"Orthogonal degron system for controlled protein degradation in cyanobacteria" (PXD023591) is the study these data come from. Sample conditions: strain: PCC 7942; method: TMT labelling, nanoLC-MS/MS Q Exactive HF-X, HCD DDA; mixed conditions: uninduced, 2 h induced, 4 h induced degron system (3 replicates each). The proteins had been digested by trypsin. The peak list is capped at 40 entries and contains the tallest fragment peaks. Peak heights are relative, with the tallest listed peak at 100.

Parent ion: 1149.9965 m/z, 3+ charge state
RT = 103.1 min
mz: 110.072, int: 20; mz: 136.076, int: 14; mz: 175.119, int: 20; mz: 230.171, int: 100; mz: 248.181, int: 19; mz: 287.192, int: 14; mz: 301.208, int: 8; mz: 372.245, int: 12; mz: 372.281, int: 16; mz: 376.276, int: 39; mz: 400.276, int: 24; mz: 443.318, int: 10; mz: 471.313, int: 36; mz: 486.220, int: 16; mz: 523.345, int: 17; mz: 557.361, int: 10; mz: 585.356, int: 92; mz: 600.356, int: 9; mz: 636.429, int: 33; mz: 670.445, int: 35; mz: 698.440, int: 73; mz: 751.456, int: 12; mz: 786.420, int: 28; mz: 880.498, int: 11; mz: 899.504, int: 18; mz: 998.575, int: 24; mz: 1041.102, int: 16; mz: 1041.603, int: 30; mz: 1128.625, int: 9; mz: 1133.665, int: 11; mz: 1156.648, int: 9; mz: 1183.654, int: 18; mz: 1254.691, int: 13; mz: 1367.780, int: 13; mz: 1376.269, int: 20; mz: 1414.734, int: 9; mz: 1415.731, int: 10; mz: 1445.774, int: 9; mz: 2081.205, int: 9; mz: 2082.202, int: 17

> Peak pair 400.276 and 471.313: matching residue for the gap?
A difference of 71.037 is observed; it matches alanine (A), residue mass 71.037.

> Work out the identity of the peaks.
  230.171 tag ion
  585.356 b4
  698.440 b5
  376.276 y1
  471.313 b3
  670.445 a5
  636.429 y3
  1041.603 y13^2 iso1
  400.276 b2
  1183.654 b10
  523.345 y2
  2082.202 y13 iso1
  1041.102 y13^2
  372.281 a2
  486.220 int. PTTAD
  287.192 b1
  136.076 imm Y
  1367.780 b12
  1254.691 b11
  751.456 y4
  880.498 y5
  557.361 a4
  1415.731 y9 iso1
  443.318 a3
  1414.734 y9
  2081.205 y13
  1156.648 y7

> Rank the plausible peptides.
[+229.1629]-GLANLPTTADALPVLK[+229.1629]EEYIEDLFK[+229.1629]
Conf.: secure